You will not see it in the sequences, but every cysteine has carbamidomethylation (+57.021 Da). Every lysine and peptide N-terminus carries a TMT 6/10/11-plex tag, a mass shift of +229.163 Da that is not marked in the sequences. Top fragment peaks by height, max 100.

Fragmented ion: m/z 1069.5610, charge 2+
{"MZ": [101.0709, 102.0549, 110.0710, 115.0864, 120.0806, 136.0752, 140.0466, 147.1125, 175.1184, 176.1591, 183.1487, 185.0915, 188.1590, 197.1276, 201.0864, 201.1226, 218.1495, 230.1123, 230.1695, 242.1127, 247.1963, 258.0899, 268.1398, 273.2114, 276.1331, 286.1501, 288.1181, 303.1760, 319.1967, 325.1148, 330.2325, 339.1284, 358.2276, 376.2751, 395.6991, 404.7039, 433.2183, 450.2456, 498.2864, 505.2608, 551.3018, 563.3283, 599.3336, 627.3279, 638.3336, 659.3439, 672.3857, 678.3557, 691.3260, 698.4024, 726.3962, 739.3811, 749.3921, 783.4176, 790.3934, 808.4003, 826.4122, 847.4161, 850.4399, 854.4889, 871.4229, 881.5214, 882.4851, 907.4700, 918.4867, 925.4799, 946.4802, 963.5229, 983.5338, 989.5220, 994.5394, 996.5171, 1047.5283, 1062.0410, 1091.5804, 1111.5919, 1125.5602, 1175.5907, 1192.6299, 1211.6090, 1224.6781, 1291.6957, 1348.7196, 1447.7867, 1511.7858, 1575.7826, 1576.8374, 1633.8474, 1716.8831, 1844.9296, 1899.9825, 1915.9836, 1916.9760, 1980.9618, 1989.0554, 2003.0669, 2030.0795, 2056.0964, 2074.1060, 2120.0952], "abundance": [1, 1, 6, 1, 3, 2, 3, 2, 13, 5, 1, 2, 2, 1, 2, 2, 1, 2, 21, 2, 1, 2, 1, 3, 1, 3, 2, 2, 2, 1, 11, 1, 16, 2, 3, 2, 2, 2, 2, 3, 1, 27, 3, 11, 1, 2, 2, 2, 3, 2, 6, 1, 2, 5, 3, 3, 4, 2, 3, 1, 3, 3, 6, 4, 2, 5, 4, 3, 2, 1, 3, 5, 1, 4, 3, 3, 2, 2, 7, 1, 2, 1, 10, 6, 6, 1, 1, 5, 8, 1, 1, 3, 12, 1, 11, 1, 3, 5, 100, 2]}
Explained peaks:
101.0709  imm Q
102.0549  imm E
120.0806  imm F
175.1184  y1
230.1695  whole tag
286.1501  y2-NH3
288.1181  internal-TAD
303.1760  y2
330.2325  a1
358.2276  b1
433.2183  y3-NH3
450.2456  y3
498.2864  b3-CH4SO
505.2608  b2
563.3283  y4
627.3279  b4-CH4SO
678.3557  y5
691.3260  b4
726.3962  b5-CH4SO
749.3921  y6
783.4176  b6-CH4SO
790.3934  b5
847.4161  b6
850.4399  y7
882.4851  b7-CH4SO
918.4867  a7
946.4802  b7
963.5229  y8
983.5338  b8-CH4SO
1047.5283  b8
1091.5804  y9
1111.5919  b9-CH4SO
1175.5907  b9
1192.6299  y10
1224.6781  b10-CH4SO
1291.6957  y11
1348.7196  y12
1447.7867  y13
1511.7858  b13-CH4SO
1575.7826  b13
1576.8374  y14
1633.8474  y15
1716.8831  y16-CH4SO
Best hit: QM[Oxidation]GEVGVTQLTADLFQR - almost certain, 99%
Modifications: oxidation on M2
Elemental formula: C89[13C]4H153N24[15N]O30S
Precursor error: +1.6 ppm
Matched intensity: 47%
Backbone bonds with an ion: 16 of 16
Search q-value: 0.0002
Species: Nematostella vectensis
Measured neutral mass: 2137.107 Da
Stretches of unproven order: none

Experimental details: This sample is of Nematostella vectensis origin. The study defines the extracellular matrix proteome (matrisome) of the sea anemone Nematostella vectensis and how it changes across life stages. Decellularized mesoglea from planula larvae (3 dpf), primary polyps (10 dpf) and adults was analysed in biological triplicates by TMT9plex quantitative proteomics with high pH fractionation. Sample conditions: material: decellularized mesoglea (extracellular matrix). Protease for the digest: trypsin. Run on Q Exactive.